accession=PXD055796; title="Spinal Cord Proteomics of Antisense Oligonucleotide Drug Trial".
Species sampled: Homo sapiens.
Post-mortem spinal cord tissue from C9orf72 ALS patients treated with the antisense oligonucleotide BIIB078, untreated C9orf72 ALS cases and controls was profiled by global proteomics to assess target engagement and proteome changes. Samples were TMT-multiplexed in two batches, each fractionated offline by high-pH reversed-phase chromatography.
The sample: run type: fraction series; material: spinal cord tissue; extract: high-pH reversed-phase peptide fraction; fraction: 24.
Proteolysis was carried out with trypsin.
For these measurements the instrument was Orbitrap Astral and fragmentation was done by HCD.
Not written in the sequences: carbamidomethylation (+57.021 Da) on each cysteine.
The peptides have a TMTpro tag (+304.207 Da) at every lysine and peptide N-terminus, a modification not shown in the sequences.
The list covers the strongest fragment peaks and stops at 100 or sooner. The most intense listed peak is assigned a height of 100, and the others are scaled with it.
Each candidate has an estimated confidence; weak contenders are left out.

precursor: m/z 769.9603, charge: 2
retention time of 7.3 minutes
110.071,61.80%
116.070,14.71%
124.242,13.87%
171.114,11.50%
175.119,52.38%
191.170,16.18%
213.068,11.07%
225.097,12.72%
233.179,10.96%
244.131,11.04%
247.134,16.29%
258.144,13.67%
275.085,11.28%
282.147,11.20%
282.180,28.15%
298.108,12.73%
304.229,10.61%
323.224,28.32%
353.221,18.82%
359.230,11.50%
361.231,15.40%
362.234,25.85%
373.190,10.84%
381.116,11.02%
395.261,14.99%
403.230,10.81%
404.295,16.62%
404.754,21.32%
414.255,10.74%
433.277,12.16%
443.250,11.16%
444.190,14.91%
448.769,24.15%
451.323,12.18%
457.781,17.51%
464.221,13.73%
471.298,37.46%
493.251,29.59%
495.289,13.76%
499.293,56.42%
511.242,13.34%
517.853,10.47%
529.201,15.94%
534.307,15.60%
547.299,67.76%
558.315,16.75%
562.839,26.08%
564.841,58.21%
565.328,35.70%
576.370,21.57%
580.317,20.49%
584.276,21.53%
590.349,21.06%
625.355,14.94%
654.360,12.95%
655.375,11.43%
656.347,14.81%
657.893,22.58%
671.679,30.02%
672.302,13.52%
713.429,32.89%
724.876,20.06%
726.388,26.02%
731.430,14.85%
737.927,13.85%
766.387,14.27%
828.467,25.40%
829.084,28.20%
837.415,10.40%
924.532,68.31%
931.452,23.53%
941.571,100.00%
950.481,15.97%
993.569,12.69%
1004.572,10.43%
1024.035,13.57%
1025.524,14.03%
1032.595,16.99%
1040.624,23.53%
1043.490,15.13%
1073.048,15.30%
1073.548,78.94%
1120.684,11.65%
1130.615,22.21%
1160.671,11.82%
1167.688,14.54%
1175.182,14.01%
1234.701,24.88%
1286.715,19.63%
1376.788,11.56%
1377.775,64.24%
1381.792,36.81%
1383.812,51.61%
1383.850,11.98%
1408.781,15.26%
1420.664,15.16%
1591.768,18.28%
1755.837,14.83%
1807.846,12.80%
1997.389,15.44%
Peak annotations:
  941.57 y8
  924.53 y8-17
  547.30 y4
  110.07 imm H
  499.29 b2
  175.12 y1
  471.30 a2
  282.18 int. PLA
  362.23 b1
  1040.62 y9
  404.75 b5^2
  395.26 int. PLAL
  731.43 y6
  654.36 int. PLALCV
  1160.67 y10-17
  373.19 int. LCV
Sequences that fit:
1. GHVPLALCVLR (confident, 99%)
Modified residues: only the fixed ones | Elemental formula: C63[13C]7H120N18[15N]2O16S | Precursor mass error: -1.8 ppm | Share of listed intensity explained: 28% | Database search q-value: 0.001 | Taxon: Homo sapiens | Order not shown by the fragments: P4-L5, A6-L7, C8-L10